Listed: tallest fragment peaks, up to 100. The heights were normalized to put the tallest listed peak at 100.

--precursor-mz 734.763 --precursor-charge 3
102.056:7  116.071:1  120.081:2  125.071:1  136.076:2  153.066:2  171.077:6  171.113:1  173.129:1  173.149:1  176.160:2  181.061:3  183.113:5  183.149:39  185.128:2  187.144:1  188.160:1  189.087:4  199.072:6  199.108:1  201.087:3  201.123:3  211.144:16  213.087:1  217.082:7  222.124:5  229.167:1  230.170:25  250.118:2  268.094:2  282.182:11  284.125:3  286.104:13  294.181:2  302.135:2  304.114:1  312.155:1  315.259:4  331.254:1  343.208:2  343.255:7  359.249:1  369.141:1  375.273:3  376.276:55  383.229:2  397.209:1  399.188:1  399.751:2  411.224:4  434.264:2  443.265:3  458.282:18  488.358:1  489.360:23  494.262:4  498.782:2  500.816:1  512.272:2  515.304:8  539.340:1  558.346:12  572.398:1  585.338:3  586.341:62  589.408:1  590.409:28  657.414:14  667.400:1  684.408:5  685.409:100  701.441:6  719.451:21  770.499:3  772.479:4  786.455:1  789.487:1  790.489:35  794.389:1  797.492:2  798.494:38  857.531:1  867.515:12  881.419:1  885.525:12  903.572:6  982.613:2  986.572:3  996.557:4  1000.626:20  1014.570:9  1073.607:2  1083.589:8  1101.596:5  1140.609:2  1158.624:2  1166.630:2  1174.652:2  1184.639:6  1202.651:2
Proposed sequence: [TMT6plex]-IDGAVISESTPIAETIK[TMT6plex]
ID confidence: 99%
PTMs: a TMT 6/10/11-plex tag on the N-terminus and a TMT 6/10/11-plex tag on K17; Molecular formula: C92[13C]8H170N20[15N]2O32; Monoisotopic mass: 2201.2561 Da; Intensity explained: 90%; Backbone bonds with an ion: 16 of 16; From protein: Lamina-associated polypeptide 2, isoforms beta/delta/epsilon/gamma (Tmpo, Q61029); Protein's organism: Mus musculus; Precursor neutral mass: 2201.267 Da; Stretches of unproven order: none
Peaks accounted for: 102.056 is imm E, 171.077 is internal ST-H2O, 171.113 is internal AV, 173.129 is internal IS-CO, 183.113 is internal IS-H2O, 183.149 is internal PI-CO, 185.128 is internal IA, 189.087 is internal ST, 199.072 is internal SE-H2O, 199.108 is internal TP, 201.087 is internal AE, 201.123 is internal IS, 211.144 is internal PI, 217.082 is internal SE, 230.170 is intact tag, 282.182 is internal PIA, 284.125 is internal AET-H2O, 286.104 is internal SES-H2O, 302.135 is internal AET, 304.114 is internal SES, 315.259 is a1, 343.255 is b1, 359.249 is y1-NH3, 376.276 is y1, 383.229 is internal TPIA, 411.224 is internal PIAE, 458.282 is b2, 489.360 is y2, 500.816 is y7(2+), 512.272 is internal PIAET, 515.304 is b3, 558.346 is a4, 572.398 is y3-H2O, 586.341 is b4, 590.409 is y3, 657.414 is a5, 667.400 is b5-H2O, 685.409 is b5, 701.441 is y4-H2O, 719.451 is y4, 770.499 is a6, 772.479 is y5-H2O, 790.489 is y5, 798.494 is b6, 857.531 is a7, 867.515 is b7-H2O, 885.525 is b7, 903.572 is y6, 982.613 is y7-H2O, 986.572 is a8, 996.557 is b8-H2O, 1000.626 is y7, 1014.570 is b8, 1073.607 is a9, 1083.589 is b9-H2O, 1101.596 is b9, 1174.652 is a10, 1184.639 is b10-H2O, 1202.651 is b10

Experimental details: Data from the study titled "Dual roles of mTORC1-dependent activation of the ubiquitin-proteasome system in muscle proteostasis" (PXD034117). Derived from Mus musculus. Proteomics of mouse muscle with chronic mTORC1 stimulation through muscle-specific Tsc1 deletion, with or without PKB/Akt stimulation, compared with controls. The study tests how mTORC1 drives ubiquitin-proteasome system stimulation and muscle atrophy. The protease used was trypsin. Recorded on Q Exactive HF.